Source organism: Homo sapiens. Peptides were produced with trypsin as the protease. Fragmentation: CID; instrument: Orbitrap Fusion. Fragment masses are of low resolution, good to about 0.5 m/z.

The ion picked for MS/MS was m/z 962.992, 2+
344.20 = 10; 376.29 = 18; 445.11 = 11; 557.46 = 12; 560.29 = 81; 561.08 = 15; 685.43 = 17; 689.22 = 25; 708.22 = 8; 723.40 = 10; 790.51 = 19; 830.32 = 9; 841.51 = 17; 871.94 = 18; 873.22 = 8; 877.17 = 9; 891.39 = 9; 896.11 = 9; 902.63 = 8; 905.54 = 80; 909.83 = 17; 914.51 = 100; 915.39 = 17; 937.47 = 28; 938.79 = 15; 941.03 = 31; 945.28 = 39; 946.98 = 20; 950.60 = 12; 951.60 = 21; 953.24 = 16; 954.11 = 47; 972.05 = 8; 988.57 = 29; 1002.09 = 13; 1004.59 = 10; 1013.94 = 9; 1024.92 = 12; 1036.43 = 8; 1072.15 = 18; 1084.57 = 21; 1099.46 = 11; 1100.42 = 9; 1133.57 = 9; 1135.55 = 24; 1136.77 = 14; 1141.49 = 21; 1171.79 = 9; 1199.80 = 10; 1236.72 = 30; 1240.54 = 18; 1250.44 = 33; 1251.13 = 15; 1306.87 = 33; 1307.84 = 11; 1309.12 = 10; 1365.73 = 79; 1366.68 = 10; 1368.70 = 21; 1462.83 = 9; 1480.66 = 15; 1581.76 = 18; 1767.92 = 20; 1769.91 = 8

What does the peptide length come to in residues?
Number of residues: 14.

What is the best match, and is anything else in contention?
(+229.16)-NTDETFFGVQWVRP, probability 0.99

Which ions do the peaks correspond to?
557.46: y4 | 685.43: y5 | 841.51: y7 | 988.57: y8 | 1135.55: y9 | 1236.72: y10 | 1365.73: y11 | 1480.66: y12 | 1581.76: y13 | 344.20: b1 | 560.29: b3 | 689.22: b4 | 790.51: b5 | 937.47: b6 | 1084.57: b7 | 1141.49: b8 | 1240.54: b9 | 1368.70: b10 | 905.54: b13 2+ | 954.11: parent-H2O 2+ | 1366.68: y11 isotope

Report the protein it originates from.
CD70 antigen (CD70, P32970), residues 180 to 193.

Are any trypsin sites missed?
Missed sites: 0.